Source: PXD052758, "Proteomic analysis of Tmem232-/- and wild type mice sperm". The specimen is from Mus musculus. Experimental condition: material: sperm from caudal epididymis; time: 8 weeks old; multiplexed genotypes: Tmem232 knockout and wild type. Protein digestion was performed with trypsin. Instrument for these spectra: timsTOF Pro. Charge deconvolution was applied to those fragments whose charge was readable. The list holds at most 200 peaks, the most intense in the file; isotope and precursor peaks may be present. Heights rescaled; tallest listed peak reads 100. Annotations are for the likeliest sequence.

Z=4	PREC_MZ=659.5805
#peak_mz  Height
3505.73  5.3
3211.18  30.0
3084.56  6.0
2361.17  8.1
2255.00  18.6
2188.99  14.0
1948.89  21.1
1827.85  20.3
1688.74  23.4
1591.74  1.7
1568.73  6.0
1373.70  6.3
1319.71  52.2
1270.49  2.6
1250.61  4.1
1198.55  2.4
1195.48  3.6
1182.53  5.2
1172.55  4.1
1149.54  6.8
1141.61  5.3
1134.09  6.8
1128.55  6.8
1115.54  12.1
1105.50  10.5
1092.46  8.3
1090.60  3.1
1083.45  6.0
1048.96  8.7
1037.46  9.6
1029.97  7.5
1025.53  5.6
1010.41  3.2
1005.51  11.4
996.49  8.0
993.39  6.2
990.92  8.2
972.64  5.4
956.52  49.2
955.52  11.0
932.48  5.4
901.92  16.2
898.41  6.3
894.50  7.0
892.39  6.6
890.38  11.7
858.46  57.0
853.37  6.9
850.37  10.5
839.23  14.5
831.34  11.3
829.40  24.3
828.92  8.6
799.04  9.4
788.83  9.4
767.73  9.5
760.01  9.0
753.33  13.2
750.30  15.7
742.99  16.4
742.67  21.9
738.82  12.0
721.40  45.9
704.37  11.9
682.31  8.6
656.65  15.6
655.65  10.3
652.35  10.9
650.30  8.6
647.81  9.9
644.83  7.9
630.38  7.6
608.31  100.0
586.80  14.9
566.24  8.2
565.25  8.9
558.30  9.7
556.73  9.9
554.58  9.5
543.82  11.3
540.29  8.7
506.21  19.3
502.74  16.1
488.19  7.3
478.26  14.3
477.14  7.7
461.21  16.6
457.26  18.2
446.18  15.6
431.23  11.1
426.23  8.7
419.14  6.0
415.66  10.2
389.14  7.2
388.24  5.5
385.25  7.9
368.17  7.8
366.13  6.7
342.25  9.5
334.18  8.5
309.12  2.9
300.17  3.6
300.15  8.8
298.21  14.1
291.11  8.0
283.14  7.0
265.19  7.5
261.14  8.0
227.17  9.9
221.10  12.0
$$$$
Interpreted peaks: 608.31 (y6+); 721.40 (y7+); 858.46 (y8+); 955.52 (y9+); 478.26 (y9++); 1115.54 (y10+); 1172.55 (y11+); 586.80 (y11++); 828.92 (y15++); 1827.85 (y17+); 655.65 (y18+++); 227.17 (b2+); 300.17 (y3-NH3+); 704.37 (y7-NH3+); 1005.51 (b18-H2O++); 298.21 (internal LLA); 334.18 (internal LGY)
Assignment: ILLAMEHGNHFSLGC[+57.0215]PHLGYAAAR
ID confidence: fairly high
Modifications: carbamidomethylation on C15
Elemental formula: C117H179N35O31S2
Theoretical neutral mass: 2634.2948 Da
Precursor mass error: -0.7 ppm
Protein match: Sphingosine kinase 2 (Sphk2, Q9JIA7)
Residues: 547-570
Observed mass: 2634.293 Da